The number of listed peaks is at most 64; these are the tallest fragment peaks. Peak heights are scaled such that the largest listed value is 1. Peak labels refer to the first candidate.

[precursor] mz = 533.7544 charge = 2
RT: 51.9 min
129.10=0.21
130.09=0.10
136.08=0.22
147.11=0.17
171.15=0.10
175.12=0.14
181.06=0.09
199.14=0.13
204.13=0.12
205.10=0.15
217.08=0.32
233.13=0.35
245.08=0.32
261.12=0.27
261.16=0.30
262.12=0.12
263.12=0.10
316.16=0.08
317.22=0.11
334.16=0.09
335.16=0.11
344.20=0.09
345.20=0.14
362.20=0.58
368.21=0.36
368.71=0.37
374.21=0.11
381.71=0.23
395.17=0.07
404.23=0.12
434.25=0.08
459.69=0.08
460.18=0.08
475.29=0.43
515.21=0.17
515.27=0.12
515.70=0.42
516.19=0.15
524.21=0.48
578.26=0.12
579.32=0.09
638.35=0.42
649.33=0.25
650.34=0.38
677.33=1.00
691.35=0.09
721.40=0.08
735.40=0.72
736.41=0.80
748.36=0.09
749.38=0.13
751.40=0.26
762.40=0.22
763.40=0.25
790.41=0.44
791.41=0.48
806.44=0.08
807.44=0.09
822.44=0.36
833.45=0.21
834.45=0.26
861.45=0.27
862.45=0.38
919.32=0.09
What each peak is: 822.44 [y8]; 245.08 [b2]; 217.08 [a2]; 751.40 [y7]; 129.10 [y1-H2O]; 147.11 [y1]; 317.22 [y3]; 130.09 [y1-NH3]; 579.32 [y5]
Candidate sequences: {"DEATAFDGLK": "highly likely"}
Modifications: none; Calculated monoisotopic mass: 1065.4979 Da; Share of listed intensity explained: 13%; Cleavages seen: 5 of 9; Taxon: Moorella thermoacetica; Residues whose order the peaks leave open: D1-E2, T4-A5, F6-D7, G8-L9
Probably mixed in: VYREEIAPYLTGGK, charge 3, m/z 532.62; its peaks: 204.13 [y2]; 261.16 [y3]; 362.20 [y4]; 475.29 [y5]; 638.35 [y6]; 677.33 [b5]; 735.40 [y7]; 790.41 [b6]; 806.44 [y8]; 861.45 [b7]

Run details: Organism of origin: Moorella thermoacetica ATCC 39073. Recorded for this sample: strain: ATCC 39073. Cleavage enzyme: trypsin. Mass spectrometer Orbitrap Fusion Lumos, fragmentation HCD.